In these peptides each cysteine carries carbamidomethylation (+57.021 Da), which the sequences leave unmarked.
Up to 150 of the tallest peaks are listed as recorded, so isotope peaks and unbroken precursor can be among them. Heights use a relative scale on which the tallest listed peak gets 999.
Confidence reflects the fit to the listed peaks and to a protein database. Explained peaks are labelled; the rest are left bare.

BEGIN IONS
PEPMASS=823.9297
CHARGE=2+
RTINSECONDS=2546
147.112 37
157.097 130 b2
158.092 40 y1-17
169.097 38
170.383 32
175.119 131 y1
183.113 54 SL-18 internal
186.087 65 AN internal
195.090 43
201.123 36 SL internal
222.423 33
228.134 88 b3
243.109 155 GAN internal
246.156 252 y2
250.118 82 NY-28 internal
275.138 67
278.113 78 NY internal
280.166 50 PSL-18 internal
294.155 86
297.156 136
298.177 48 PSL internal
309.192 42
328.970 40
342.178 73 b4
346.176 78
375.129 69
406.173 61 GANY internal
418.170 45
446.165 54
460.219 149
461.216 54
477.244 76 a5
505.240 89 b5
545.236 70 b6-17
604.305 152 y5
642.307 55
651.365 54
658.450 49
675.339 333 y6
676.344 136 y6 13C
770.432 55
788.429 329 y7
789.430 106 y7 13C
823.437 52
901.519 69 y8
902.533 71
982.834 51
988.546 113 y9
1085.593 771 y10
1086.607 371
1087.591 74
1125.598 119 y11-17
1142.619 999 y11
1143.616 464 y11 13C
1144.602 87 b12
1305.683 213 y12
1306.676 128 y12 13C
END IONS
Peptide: VGANYGPSLLATQEAR (confident, 99%)
Modifications: none | Intensity explained: 75% | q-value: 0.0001 | Organism: Madurella mycetomatis | Measured neutral mass: 1645.845 Da | Order not shown by the fragments: V1-G2, Q13-E14

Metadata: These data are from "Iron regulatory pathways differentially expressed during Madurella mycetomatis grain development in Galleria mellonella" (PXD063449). The sample was sourced from Madurella mycetomatis. Conditions of this sample: strain: MM55; material: mycelia; treatment: iron limitation; time: 7 days; medium: iron-deplete yeast nitrogen base with glucose and glutamine, pH 6.5; extract: SDS lysate, FASP tryptic digest. Protein cleavage by trypsin. Recorded with HCD fragmentation (instrument: Q Exactive).